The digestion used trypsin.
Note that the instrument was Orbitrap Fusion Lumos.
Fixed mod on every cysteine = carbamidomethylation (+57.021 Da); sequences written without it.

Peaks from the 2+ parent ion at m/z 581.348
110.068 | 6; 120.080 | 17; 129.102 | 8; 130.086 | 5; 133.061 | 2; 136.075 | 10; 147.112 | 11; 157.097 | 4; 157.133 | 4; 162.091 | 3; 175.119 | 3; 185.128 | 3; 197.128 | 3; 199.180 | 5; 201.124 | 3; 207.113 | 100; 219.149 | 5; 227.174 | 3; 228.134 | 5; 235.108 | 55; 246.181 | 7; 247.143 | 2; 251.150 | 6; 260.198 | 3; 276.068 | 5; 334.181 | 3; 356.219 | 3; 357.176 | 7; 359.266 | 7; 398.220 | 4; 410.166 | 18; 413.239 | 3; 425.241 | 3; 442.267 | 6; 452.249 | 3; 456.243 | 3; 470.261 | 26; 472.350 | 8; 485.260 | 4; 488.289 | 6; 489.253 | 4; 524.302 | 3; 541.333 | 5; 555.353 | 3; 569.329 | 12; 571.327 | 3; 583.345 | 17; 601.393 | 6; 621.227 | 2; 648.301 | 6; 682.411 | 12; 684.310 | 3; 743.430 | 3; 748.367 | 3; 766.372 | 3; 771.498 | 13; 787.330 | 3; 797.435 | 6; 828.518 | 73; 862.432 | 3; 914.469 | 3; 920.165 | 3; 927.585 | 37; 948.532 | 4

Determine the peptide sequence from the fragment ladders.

The precursor appears at m/z 581.348 with charge 2+; its neutral mass is 1160.681 Da.

y series | from C-terminus | start H2O + H+ (19.018):
y1 147.112: +128.094 = K
y2 246.181: +99.069 = V
y3 359.266: +113.085 = L/I
y4 472.350: +113.084 = L/I
y5 601.393: +129.043 = E
y7 771.498: +170.105 = maybe A + V, or G + L/I; order not shown
y8 828.518: +57.020 = G
y9 927.585: +99.067 = V
From the last y ion to the whole peptide (MH+): 234.10 = maybe A + Y, or F + S, or H + P; order not shown

b series | from N-terminus | start H+ (1.007):
b2 235.108: +234.101 = maybe A + Y, or F + S, or H + P; order not shown
b3 334.181: +99.073 = V

These steps get as far as <gap 234.101>VG<gap 170.105>ELLVK, leaving the gaps open. L = Leu or Ile.

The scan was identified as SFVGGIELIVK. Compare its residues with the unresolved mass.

- SF: calculated 234.100, observed 234.101
- GI: calculated 170.106, observed 170.105
Whole peptide: calculated 1160.681 Da, measured 1160.681.

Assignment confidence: 99%
Fragment annotation:
* 147.11 = y1
* 246.18 = y2
* 359.27 = y3
* 472.35 = y4
* 601.39 = y5
* 771.50 = y7
* 828.52 = y8
* 927.59 = y9
* 235.11 = b2
* 334.18 = b3
* 129.10 = y1-H2O
* 130.09 = y1-NH3
* 207.11 = a2
* 157.10 = int VG
* 199.18 = int LI-CO
* 219.15 = int FV-CO
* 227.17 = int LI
* 228.13 = int GGI
* 247.14 = int FV
* 356.22 = int IEL
* 357.18 = int GGIE
* 413.24 = int GIEL
* 120.08 = imm. F